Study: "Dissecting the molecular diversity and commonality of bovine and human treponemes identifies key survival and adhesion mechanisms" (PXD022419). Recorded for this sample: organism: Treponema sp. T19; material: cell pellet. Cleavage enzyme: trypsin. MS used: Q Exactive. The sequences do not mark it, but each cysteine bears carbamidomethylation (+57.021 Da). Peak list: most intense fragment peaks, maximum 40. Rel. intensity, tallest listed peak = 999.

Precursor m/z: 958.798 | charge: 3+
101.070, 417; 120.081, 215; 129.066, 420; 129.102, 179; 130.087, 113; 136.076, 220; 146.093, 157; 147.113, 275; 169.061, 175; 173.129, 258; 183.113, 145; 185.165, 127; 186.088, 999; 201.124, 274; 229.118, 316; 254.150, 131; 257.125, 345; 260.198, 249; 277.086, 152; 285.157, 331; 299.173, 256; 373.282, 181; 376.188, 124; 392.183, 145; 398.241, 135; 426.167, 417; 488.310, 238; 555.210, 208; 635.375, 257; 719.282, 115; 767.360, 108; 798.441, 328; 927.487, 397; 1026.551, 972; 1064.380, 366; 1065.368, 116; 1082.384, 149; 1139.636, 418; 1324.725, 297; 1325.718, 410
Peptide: LSSNDSDM[Oxidation]ESIAGQVGQIVEYFDILK
Certainty: 0.99
Mods: oxidation on M8 | Elemental formula: C124H196N30O46S | Calculated monoisotopic mass: 2873.3641 Da | Share of listed intensity explained: 94% | Bond coverage: 13 of 25 | Protein match: Glutamyl-tRNA(Gln) amidotransferase subunit C (HMPREF9195_01857, A0AA87NTK6) | Observed mass: 2873.372 Da
Labelled peaks:
101.070, 417 [imm Q]; 120.081, 215 [imm F]; 129.066, 420 [internal-AG]; 129.102, 179 [y1-18]; 130.087, 113 [y1-17]; 136.076, 220 [imm Y]; 146.093, 157 [unknown]; 147.113, 275 [y1]; 169.061, 175 [unknown]; 173.129, 258 [a2]; 183.113, 145 [b2-18]; 185.165, 127 [unknown]; 186.088, 999 [internal-GQ]; 201.124, 274 [b2]; 229.118, 316 [internal-VE]; 254.150, 131 [unknown]; 257.125, 345 [internal-AGQ]; 260.198, 249 [y2]; 277.086, 152 [internal-M[Oxidation]E]; 285.157, 331 [internal-GQV]; 299.173, 256 [internal-GQI]; 373.282, 181 [y3]; 376.188, 124 [internal-FDI]; 392.183, 145 [internal-VEY]; 398.241, 135 [internal-VGQI]; 426.167, 417 [internal-YFD]; 488.310, 238 [y4]; 555.210, 208 [internal-EYFD]; 635.375, 257 [y5]; 719.282, 115 [b7]; 767.360, 108 [unknown]; 798.441, 328 [y6]; 927.487, 397 [y7]; 1026.551, 972 [y8]; 1064.380, 366 [b10-18]; 1065.368, 116 [b10-17]; 1082.384, 149 [b10]; 1139.636, 418 [y9]; 1324.725, 297 [y11]; 1325.718, 410 [y11 M+1]